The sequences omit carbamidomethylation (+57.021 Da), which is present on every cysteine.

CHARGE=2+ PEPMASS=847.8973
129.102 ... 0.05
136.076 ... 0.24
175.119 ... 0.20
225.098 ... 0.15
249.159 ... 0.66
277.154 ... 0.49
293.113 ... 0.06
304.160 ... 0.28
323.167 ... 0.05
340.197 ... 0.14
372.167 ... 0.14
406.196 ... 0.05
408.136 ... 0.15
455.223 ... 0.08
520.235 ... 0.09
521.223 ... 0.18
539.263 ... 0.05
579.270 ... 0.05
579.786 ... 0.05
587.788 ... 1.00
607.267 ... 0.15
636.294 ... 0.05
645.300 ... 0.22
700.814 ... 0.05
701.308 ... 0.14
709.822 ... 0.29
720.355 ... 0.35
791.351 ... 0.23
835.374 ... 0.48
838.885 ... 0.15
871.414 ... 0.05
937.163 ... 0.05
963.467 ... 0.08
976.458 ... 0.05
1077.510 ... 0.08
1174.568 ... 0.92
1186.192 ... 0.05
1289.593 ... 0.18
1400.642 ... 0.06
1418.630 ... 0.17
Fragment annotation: 175.119 = y1 +R | 304.160 = y2 +E | 520.235 = y4 +SE | 607.267 = y5 +S | 720.355 = y6 +L | 835.374 = y7 +D | 963.467 = y8 +K | 1077.510 = y9 +N | 539.263 = y9^2 | 1174.568 = y10 +P | 587.788 = y10^2 | 1289.593 = y11 +D | 645.300 = y11^2 | 1418.630 = y12 +E | 709.822 = y12^2 | 791.351 = y13^2 +Y | 277.154 = b2 +LY | 406.196 = b3 +E | 521.223 = b4 +D | 636.294 = y11-18^2 | 700.814 = y12-18^2 | 701.308 = y12-17^2 | 579.270 = b10-18^2 | 249.159 = a2 | 838.885 = prec-18^2 | 293.113 = YE internal | 340.197 = PNK internal | 408.136 = YED internal | 455.223 = DPNK internal | 136.076 = immonium Y
First choice: LYEDPNKDLSSEER - near certain, 99%
Precursor error: +0.3 ppm
Backbone bonds with an ion: 12 of 13
Source protein: Inositol hexakisphosphate and diphosphoinositol-pentakisphosphate kinase 2 (PPIP5K2, O43314)
Taxon: Homo sapiens
Neutral mass: 1693.780 Da

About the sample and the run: The sample analysed here came from Homo sapiens. Precursor fragmentation: HCD.